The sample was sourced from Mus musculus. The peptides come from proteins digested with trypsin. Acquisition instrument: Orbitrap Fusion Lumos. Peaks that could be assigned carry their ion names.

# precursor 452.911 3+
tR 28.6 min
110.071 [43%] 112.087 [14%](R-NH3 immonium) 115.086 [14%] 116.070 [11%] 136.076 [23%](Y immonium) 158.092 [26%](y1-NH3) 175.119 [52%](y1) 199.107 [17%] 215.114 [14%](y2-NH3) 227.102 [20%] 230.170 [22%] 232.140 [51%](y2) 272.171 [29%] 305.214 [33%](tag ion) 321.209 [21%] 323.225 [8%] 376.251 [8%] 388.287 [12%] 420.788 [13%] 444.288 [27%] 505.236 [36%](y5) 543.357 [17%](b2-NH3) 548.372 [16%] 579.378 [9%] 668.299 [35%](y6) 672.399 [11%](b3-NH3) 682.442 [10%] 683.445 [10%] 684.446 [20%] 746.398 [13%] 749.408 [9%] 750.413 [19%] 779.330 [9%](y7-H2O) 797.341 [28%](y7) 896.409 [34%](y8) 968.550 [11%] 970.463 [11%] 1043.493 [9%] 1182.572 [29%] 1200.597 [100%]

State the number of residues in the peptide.
Its length is 9 residues.

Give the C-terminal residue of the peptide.
Arginine (R)

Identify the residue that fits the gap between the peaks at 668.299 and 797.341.
Peak-to-peak difference 129.042; matches glutamate (E), residue mass 129.043.

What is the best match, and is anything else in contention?
[TMTpro]-RVEYGSEGR - 0.99

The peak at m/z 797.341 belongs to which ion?
Peak at m/z 797.341, assigned y7: the last 7 residues (EYGSEGR), charge 1+.